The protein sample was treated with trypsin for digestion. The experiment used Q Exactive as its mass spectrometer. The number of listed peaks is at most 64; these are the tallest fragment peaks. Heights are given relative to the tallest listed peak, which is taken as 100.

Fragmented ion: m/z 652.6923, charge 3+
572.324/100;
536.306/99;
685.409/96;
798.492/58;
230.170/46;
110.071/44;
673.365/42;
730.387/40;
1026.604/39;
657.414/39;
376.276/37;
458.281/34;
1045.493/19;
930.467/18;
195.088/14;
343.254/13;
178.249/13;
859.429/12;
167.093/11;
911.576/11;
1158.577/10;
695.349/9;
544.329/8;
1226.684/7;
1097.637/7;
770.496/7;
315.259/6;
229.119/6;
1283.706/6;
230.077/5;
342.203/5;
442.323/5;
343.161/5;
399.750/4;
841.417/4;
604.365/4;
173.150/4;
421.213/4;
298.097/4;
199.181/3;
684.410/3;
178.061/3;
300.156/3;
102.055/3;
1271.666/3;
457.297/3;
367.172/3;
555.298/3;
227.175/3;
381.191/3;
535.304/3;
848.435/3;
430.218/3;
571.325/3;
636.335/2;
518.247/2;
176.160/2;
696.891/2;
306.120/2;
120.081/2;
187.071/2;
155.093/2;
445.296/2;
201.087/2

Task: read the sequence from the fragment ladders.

Since the precursor at m/z 652.6923 has charge 3+, its neutral mass is 1955.055 Da.

Series: y; read from: C-terminus; start: water plus a proton (19.018):
y1 376.276: +357.258 = K(+229.16)
y2 536.306: +160.030 = C(+57.02)
y3 673.365: +137.059 = H
y4 730.387: +57.022 = G
y5 859.429: +129.042 = E
y6 930.467: +71.038 = A
y7 1045.493: +115.026 = D
y8 1158.577: +113.084 = L/I
y9 1271.666: +113.089 = L/I
Remainder from the last y ion to MH+: 684.40 = unidentified residues

From a start of one proton (1.007), the b ions read from the N-terminal end:
b1 343.254: +342.247 = L/I with the terminal +229.16
b2 458.281: +115.027 = D
b3 572.324: +114.043 = N
b4 685.409: +113.085 = L/I
b5 798.492: +113.083 = L/I
b6 911.576: +113.084 = L/I
b7 1026.604: +115.028 = D
b8 1097.637: +71.033 = A
b9 1226.684: +129.047 = E
b10 1283.706: +57.022 = G
What remains between the final b ion and the whole peptide (MH+, less water)? 654.35 = unidentified residues

Spectrum assigned to [TMT6plex]-LDNILLDAEGHC[Carbamidomethyl]K[TMT6plex] (calc. 1955.055 Da). Note that the steps do not separate L from I.

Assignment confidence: 99%
Identified fragments: imm. E (102.055); imm. H (110.071); internal GH-CO (167.093); internal DA (187.071); internal GH (195.088); internal IL-CO (199.181); internal AE (201.087); internal IL (227.175); internal LD (229.119); internal DN (230.077); whole tag (230.170); internal HC[Carbamidomethyl] (298.097); internal LDA (300.156); a1 (315.259); internal LLD (342.203); internal DNI (343.161); b1 (343.254); y1 (376.276); y5-H2O++ (421.213); y5++ (430.218); b2 (458.281); y2 (536.306); a3 (544.329); b3-NH3 (555.298); b3 (572.324); y9++ (636.335); a4 (657.414); y3 (673.365); b4 (685.409); y4 (730.387); a5 (770.496); b5 (798.492); y5-H2O (841.417); y5 (859.429); b6 (911.576); y6 (930.467); b7 (1026.604); y7 (1045.493); b8 (1097.637); y8 (1158.577); b9 (1226.684); y9 (1271.666); b10 (1283.706)